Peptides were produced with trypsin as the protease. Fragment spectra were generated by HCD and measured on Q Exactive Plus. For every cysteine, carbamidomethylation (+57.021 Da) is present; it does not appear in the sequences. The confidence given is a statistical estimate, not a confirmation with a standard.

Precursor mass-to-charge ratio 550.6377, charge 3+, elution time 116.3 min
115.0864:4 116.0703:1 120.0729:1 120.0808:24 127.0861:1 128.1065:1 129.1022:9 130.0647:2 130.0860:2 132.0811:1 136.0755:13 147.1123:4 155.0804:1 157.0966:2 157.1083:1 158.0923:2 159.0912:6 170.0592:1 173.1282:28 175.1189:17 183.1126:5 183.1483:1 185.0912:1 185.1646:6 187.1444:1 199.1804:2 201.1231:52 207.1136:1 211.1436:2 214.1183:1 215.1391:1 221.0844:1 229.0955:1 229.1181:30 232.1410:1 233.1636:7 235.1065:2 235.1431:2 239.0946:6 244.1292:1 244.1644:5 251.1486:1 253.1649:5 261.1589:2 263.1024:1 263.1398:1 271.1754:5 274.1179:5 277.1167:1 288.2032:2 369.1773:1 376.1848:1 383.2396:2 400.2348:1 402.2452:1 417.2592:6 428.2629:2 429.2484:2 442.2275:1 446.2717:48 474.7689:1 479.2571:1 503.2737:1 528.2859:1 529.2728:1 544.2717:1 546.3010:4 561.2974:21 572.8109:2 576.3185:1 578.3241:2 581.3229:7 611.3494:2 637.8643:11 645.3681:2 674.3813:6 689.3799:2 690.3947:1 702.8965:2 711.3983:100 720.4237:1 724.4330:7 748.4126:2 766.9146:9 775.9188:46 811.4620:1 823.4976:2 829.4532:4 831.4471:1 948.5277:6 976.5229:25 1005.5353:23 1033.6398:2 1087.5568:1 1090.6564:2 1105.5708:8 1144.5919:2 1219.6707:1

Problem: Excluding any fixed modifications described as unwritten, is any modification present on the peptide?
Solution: No reportable modification.

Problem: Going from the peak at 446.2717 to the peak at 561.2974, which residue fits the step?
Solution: Between the peaks lies a gap of 115.0257, matching aspartate (D), for which the residue mass is 115.0269.

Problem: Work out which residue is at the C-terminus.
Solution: It is arginine (R).

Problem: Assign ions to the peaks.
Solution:
120.0808,F immonium
157.0966,PS-CO internal
157.1083,y1-H2O
158.0923,y1-NH3
175.1189,y1
185.0912,PS internal
187.1444,TI-CO internal
201.1231,a2
207.1136,SF-CO internal
215.1391,TI internal
229.1181,b2
233.1636,FL-CO internal
235.1065,SF internal
261.1589,FL internal
271.1754,y2-NH3
277.1167,EF internal
288.2032,y2
376.1848,b3
417.2592,FLR internal
428.2629,y4-H2O
429.2484,y4-NH3
446.2717,y4
503.2737,y9 2+
544.2717,y5-NH3
546.3010,EFLR internal
561.2974,y5
572.8109,y10-NH3 2+
581.3229,y10 2+
637.8643,y11 2+
645.3681,b5
674.3813,y6
711.3983,y12 2+
766.9146,y13-H2O 2+
775.9188,y13 2+
829.4532,b7
948.5277,a8
976.5229,b8
1005.5353,y9

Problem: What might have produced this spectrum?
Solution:
1) VEFLRPSFIDGTIR	0.99

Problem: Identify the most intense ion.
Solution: At m/z 711.3983 the ion is y12 2+, which denotes the last 12 residues (FLRPSFIDGTIR), charge 2+.

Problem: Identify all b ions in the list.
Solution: b2, b3, b5, b7 and b8.